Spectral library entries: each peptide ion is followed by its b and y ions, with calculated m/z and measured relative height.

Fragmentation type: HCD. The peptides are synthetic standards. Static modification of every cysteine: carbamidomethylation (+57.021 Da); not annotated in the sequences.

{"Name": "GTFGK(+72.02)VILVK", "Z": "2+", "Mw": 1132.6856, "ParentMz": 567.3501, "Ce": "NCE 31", "ms2": [[147.113, 100, "y(1)"], [246.181, 44, "y(2)"], [282.145, 3, "b(5)^2+"], [286.213, 5, "y(5)^2+"], [359.265, 31, "y(3)"], [386.271, 20, "y(6)^2+"], [388.221, 2, "b(7)^2+"], [414.781, 7, "y(7)^2+"], [472.349, 28, "y(4)"], [488.315, 38, "y(8)^2+"], [563.282, 7, "b(5)"], [571.418, 31, "y(5)"], [662.351, 18, "b(6)"], [771.534, 13, "y(6)"], [775.435, 5, "b(7)"], [828.555, 93, "y(7)"], [975.624, 36, "y(8)"]]}

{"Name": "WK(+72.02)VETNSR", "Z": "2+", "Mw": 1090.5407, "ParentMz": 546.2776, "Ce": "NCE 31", "ms2": [[175.119, 29, "y(1)"], [262.151, 10, "y(2)"], [376.194, 5, "y(3)"], [387.203, 36, "b(2)"], [415.706, 3, "b(6)^2+"], [453.238, 4, "y(7)^2+"], [459.222, 7, "b(7)^2+"], [477.242, 15, "y(4)"], [486.271, 12, "b(3)"], [606.284, 49, "y(5)"], [615.314, 1, "b(4)"], [705.353, 100, "y(6)"], [716.361, 1, "b(5)"], [830.404, 1, "b(6)"], [905.469, 22, "y(7)"], [917.436, 2, "b(7)"]]}

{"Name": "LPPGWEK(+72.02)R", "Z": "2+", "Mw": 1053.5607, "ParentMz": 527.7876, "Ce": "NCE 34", "ms2": [[175.119, 11, "y(1)"], [211.144, 10, "b(2)"], [308.197, 1, "b(3)"], [345.682, 1, "y(4)^2+"], [375.235, 7, "y(2)"], [422.719, 28, "y(6)^2+"], [471.246, 57, "y(7)^2+"], [504.278, 2, "y(3)"], [690.357, 4, "y(4)"], [747.378, 13, "y(5)"], [844.431, 100, "y(6)"], [941.484, 3, "y(7)"]]}